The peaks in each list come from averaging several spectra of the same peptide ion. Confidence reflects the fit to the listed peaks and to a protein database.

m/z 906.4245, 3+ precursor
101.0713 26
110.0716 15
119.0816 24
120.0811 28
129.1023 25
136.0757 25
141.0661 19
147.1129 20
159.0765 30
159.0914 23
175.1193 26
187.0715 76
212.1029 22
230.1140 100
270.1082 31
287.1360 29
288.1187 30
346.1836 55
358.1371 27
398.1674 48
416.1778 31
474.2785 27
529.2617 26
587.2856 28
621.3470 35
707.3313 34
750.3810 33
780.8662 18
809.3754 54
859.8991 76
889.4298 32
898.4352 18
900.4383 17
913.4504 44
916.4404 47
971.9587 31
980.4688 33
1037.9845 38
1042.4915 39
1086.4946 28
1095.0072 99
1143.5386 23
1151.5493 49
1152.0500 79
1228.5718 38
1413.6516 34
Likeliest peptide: GETQINDQLTGFGQWEYEFKGNR
Reliability: firm
Theoretical neutral mass: 2716.2518 Da | Share of listed intensity explained: 83% | Organism: Escherichia coli | Order not shown by the fragments: G1-E2, G13-Q14, Y17-E18, G21-N22
Identified fragments: y1 at 175.12, y3 at 346.18, y4 at 474.28, y5 at 621.35, y7 at 913.45, y8 at 1042.49, y9 at 1228.57, y11 at 1413.65, y11++ at 707.33, y12++ at 780.87, y13++ at 809.38, y14++ at 859.90, y15++ at 916.44, y16++ at 980.47, y17++ at 1037.98, y18++ at 1095.01, y19++ at 1151.55, b2 at 187.07, b3 at 288.12, b4 at 416.18, b5 at 529.26, y16-NH3++ at 971.96, y18-NH3++ at 1086.49, b3-H2O at 270.11, b4-H2O at 398.17, a2 at 159.08, int(TQ-H2O) at 212.10, int(TQ) at 230.11, int(NDQ) at 358.14, immonium Q at 101.07, immonium F at 120.08, immonium Y at 136.08, immonium W at 159.09, y19++ isotope at 1152.05

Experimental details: Species sampled: Escherichia coli. Ions fragmented via HCD.